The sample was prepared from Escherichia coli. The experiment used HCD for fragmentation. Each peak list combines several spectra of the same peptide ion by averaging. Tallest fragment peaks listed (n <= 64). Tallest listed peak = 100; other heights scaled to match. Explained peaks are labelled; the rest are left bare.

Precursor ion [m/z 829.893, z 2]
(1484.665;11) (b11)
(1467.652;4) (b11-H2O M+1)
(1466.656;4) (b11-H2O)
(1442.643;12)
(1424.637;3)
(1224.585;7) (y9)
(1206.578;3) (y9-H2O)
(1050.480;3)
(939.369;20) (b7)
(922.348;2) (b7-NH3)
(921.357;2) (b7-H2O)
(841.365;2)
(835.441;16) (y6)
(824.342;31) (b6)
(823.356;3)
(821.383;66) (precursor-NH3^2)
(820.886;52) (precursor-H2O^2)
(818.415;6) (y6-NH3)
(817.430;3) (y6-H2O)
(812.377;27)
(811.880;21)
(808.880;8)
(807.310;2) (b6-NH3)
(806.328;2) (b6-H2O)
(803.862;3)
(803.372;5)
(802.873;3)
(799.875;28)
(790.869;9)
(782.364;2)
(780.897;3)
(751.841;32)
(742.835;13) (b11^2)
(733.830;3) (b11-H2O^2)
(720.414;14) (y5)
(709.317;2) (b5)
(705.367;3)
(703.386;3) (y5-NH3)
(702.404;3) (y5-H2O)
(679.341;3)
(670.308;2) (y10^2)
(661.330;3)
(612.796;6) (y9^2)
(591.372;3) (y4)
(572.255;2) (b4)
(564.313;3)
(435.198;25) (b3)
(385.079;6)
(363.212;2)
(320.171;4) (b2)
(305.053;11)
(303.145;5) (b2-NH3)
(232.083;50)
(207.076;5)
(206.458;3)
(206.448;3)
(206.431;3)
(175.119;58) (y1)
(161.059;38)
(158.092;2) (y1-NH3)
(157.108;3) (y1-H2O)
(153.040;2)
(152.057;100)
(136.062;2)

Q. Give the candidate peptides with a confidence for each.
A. YRDHHDDEFIRR, probability 0.99

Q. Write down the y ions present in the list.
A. y1, y4, y5, y6, y9 and y10.

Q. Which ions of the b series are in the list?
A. b2, b3, b4, b5, b6, b7 and b11.